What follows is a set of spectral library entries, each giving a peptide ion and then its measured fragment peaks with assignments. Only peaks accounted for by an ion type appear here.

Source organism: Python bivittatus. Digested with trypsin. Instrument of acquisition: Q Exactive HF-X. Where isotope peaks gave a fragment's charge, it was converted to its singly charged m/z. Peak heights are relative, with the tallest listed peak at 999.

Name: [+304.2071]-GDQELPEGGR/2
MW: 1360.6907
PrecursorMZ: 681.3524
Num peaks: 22
112.087 24 immonium R-NH3
158.092 47 y1-NH3
175.119 126 y1
215.114 24 y2-NH3
232.141 151 y2
272.135 17 y3-NH3
289.162 110 y3
305.215 54 whole tag
477.263 64 b2
498.231 36 y5-NH3
515.258 58 y5
605.323 18 b3
628.341 92 y6
706.369 23 a4
734.364 100 b4
757.383 14 y7
819.452 18 a5
847.448 89 b5
868.419 25 y8-NH3
885.443 170 y8
1073.544 16 b7
1361.696 999 p
Certainty: confident, 99%

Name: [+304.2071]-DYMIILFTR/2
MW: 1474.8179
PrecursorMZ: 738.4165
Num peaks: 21
112.087 17 immonium R-NH3
120.081 93 immonium F
136.076 41 immonium Y
158.092 29 y1-NH3
175.119 171 y1
259.140 37 y2-NH3
276.167 22 y2
305.214 59 whole tag
406.208 41 y3-NH3
408.195 20 internal-YMI
420.241 86 b1
536.318 35 y4
583.306 45 b2
649.402 30 y5
714.345 134 b3
827.429 185 b4
893.527 26 y7
940.513 123 b5
1053.597 47 b6
1056.591 355 y8
1475.824 999 p
Certainty: confident, 99%

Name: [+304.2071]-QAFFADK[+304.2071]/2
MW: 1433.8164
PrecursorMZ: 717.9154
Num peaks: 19
120.081 129 immonium F
305.214 382 whole tag
405.278 153 a1
433.273 641 b1
451.320 733 y1
476.315 81 a2
504.310 421 b2
566.347 213 y2
623.384 137 a3
637.384 295 y3
651.378 419 b3
770.452 94 a4
784.453 254 y4
798.447 312 b4
869.484 191 b5
931.521 176 y5
984.510 333 b6
1002.563 216 y6
1434.822 999 p
Certainty: confident, 99%

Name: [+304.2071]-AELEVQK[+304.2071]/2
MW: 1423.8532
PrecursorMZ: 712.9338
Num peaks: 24
243.134 11 internal-EL
305.214 142 whole tag
348.257 63 a1
376.251 194 b1
451.320 242 y1
477.299 36 a2
505.294 237 b2
561.368 22 y2-H2O
562.352 65 y2-NH3
579.379 231 y2
590.383 32 a3
618.378 164 b3
678.447 172 y3
719.425 47 a4
747.421 455 b4
789.477 12 y4-H2O
807.490 119 y4
818.494 30 a5
846.489 260 b5
920.574 102 y5
946.552 26 a6
974.548 161 b6
1049.616 70 y6
1424.860 999 p
Certainty: confident, 99%

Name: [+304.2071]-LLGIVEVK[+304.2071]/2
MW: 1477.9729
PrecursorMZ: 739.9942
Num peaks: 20
305.214 207 whole tag
390.304 140 a1
418.299 390 b1
451.320 390 y1
503.386 25 a2
531.383 195 b2
550.389 167 y2
588.404 212 b3
661.421 33 y3-H2O
673.493 81 a4
679.431 185 y3
701.488 251 b4
778.499 179 y4
800.557 174 b5
891.584 44 y5
929.599 227 b6
948.605 174 y6
1028.668 126 b7
1061.690 155 y7
1478.981 999 p
Certainty: confident, 99%